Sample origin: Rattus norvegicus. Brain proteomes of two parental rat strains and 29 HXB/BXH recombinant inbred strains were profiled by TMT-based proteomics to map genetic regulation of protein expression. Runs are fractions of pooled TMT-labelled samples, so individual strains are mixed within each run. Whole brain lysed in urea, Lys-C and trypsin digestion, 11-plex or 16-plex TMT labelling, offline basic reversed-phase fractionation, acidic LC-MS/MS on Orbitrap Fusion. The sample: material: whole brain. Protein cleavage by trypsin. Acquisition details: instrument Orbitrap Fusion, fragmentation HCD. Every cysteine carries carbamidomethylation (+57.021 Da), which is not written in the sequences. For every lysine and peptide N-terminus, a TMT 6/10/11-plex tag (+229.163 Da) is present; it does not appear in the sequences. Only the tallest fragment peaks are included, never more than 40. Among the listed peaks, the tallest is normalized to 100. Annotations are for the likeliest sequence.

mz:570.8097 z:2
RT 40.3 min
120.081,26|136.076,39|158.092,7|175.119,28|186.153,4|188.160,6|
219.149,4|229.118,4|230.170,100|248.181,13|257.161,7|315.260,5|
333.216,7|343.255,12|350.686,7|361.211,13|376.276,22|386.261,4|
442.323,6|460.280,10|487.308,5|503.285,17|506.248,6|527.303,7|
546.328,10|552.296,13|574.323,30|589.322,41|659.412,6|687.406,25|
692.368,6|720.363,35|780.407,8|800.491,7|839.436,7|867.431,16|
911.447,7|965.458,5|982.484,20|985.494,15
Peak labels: 175.119 [y1+ +R], 552.296 [y4+ +MFV], 780.407 [y6+ +VE], 361.211 [b1+ +M], 460.280 [b2+ +V], 589.322 [b3+ +E], 720.363 [b4+ +M], 867.431 [b5+ +F], 158.092 [y1-NH3+], 257.161 [y2-NH3+], 333.216 [a1+], 692.368 [a4+], 839.436 [a5+], 120.081 [imm F], 230.170 [whole tag]
Leading candidate: MVEMFVR
Certainty: 0.99
Runners-up: nothing close
Mods: only the fixed ones
Molecular formula: C48[13C]4H86N11[15N]O12S2
Mass error: +1.3 ppm
Cleavages seen: 6 of 6
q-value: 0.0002
Observed mass: 1139.605 Da